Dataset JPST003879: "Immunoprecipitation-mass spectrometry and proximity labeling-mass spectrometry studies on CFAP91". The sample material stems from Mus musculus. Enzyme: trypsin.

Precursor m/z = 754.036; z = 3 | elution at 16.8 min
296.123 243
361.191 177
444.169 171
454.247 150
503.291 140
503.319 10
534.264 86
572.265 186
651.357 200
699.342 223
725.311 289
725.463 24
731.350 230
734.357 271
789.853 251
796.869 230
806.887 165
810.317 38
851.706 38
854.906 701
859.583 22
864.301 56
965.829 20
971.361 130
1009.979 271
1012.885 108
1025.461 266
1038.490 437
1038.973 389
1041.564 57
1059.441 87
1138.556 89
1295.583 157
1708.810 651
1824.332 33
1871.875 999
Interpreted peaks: 503.29 = y4; 1025.46 = y8; 1138.56 = y9 +I; 1708.81 = y14; 854.91 = y14²⁺; 1009.98 = y16²⁺ +FY; 1038.49 = y17²⁺ +G; 1871.88 = b16; 534.26 = b5-H2O; 731.35 = b13-H2O²⁺; 796.87 = b14-H2O²⁺
Sequence: AIGFYPSEEKIEDMFNEIK
Confidence: high
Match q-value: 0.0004